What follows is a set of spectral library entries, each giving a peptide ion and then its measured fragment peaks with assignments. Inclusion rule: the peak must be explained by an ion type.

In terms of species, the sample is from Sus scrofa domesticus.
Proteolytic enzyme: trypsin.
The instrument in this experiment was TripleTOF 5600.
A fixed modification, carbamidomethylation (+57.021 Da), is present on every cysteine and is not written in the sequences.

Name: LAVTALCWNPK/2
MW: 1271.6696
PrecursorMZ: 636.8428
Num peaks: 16
129.1021 10 y1-H2O
133.0430 5 imm C(cam)
185.1286 15 b2
201.1236 10 internal VT
244.1627 14 y2
358.2117 7 y3
385.2494 7 b4
456.2764 5 b5
461.1576 7 internal CWN
544.2932 17 y4
704.3211 26 y5
817.4046 44 y6
888.4440 48 y7
989.4818 100 y8
1088.5477 26 y9
1159.5859 14 y10
Certainty: 0.99

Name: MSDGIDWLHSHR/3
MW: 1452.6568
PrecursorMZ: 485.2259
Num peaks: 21
104.0520 33 imm M
110.0697 7 imm H
175.1164 13 y1
191.0838 25 a2
219.0784 16 b2
295.1482 8 y2-NH3
312.1755 7 y2
399.2114 54 y3
475.7284 8 y7²⁺
519.2491 7 y4-NH3
532.2784 6 y8²⁺
536.2659 100 y4
560.7863 10 y9²⁺
618.3024 18 y10²⁺
649.3564 25 y5
652.8184 8 y11-H2O²⁺
653.3055 22 y11-NH3²⁺
661.8187 39 y11²⁺
835.4407 19 y6
950.4705 23 y7
1218.5754 10 y10-NH3
Certainty: 0.99